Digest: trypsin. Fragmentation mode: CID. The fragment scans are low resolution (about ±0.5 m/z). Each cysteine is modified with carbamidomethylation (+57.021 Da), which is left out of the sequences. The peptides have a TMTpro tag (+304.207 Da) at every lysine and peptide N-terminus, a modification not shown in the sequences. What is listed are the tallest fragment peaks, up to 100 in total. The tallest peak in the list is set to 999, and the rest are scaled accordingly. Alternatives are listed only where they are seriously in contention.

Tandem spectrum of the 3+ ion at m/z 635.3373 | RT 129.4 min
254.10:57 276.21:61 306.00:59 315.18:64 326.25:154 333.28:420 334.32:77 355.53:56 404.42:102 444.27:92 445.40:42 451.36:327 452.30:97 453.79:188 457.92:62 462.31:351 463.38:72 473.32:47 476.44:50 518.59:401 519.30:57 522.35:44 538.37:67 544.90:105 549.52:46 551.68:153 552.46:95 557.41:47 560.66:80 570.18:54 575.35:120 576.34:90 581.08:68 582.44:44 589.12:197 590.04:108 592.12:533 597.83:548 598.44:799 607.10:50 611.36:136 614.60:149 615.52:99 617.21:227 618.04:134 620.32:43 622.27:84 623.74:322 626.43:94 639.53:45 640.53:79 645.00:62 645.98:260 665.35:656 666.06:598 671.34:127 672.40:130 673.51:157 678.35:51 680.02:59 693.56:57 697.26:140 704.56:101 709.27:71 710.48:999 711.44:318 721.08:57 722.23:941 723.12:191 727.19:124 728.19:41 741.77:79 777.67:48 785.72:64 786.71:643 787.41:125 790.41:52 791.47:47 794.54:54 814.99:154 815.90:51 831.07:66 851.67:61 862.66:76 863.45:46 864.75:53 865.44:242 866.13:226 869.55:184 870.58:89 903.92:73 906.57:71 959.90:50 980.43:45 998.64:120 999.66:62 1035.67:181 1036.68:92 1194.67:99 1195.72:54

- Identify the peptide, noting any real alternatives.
  - NGYAPVEFFLEGTR: 99%

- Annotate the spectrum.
  276.21	y2
333.28	y3
462.31	y4
575.35	y5
869.55	y7
998.64	y8
549.52	y9++
1194.67	y10
597.83	y10++
476.44	b2
639.53	b3
710.48	b4
404.42	b5++
906.57	b6
1035.67	b7
518.59	b7++
592.12	b8++
665.35	b9++
722.23	b10++
786.71	b11++
814.99	b12++
865.44	b13++
444.27	y4-H2O
557.41	y5-H2O
611.36	a3
463.38	y4 M+1
711.44	b4 M+1
870.58	y7 M+1
999.66	y8 M+1
1036.68	b7 M+1
1195.72	y10 M+1